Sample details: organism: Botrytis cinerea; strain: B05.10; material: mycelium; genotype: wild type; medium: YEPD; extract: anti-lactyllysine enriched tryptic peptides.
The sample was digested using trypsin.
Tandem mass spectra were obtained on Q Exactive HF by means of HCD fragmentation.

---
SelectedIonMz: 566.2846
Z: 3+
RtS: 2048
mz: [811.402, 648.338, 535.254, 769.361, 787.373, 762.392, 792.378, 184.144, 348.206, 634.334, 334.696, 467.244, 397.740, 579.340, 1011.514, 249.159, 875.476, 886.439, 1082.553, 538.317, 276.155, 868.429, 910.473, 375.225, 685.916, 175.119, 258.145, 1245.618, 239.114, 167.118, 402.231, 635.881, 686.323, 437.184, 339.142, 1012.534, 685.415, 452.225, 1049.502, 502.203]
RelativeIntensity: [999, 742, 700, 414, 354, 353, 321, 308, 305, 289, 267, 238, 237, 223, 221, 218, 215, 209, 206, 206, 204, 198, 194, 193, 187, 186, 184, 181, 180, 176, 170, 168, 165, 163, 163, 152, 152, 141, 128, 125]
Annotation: 276.155 y2 | 375.225 y3 | 535.254 y4 | 648.338 y5 | 811.402 y6 | 910.473 y7 | 1011.514 y8 | 1082.553 y9 | 1245.618 y10 | 792.378 y14 2+ | 258.145 b3 | 452.225 b5 | 686.323 b7 | 787.373 b8 | 886.439 b9 | 1049.502 b10 | 769.361 b8-H2O | 868.429 b9-H2O | 339.142 GSGH internal | 437.184 YLC[Carbamidomethyl] internal
Possible peptides:
1. LGSGHYATVYLC[Carbamidomethyl]VEK (near certain)
Modified residues: carbamidomethylation on C12
Chemical formula: C76H117N19O23S
Cleavages seen: 11 of 14
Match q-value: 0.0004